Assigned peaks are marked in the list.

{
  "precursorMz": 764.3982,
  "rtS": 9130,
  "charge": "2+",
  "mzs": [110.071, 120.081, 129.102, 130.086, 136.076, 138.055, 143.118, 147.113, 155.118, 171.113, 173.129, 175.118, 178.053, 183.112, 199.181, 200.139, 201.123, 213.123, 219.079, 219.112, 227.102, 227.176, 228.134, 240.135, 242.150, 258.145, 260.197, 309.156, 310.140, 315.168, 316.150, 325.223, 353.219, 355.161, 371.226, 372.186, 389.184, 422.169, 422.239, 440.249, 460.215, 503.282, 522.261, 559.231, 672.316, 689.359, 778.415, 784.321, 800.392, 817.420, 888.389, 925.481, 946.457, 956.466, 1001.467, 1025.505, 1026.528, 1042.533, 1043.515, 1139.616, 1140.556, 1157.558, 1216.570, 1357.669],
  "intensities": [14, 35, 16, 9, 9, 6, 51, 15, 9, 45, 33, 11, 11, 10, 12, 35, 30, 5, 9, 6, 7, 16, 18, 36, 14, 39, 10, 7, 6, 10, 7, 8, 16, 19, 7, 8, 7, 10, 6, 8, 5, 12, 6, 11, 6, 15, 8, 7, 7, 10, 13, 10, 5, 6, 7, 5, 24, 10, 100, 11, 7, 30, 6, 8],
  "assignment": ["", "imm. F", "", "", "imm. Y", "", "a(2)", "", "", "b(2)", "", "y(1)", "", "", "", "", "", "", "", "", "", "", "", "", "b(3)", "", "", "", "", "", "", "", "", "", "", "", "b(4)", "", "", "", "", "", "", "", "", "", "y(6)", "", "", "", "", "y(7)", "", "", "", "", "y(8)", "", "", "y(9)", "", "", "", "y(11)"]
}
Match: AVAM(ox)ITFAQYLQR
Posterior probability: 90%
Elemental formula: C69H110N18O19S
Precursor mass error: -6.3 ppm
Intensity explained: 24%
Protein: Albumin (LOC751979, A0A674HGM4)
Species: Taeniopygia guttata
Neutral mass: 1526.782 Da
Residues the ladder does not order: A1-V2, A8-Q12

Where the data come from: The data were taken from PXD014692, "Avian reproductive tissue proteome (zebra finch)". Source organism: Taeniopygia guttata. Conditions of this sample: run type: fraction series; extract: RIPA buffer protein extract, SDS-PAGE in-gel tryptic digest. Proteins were proteolysed with trypsin. MS2 spectra: HCD, acquired on Q Exactive.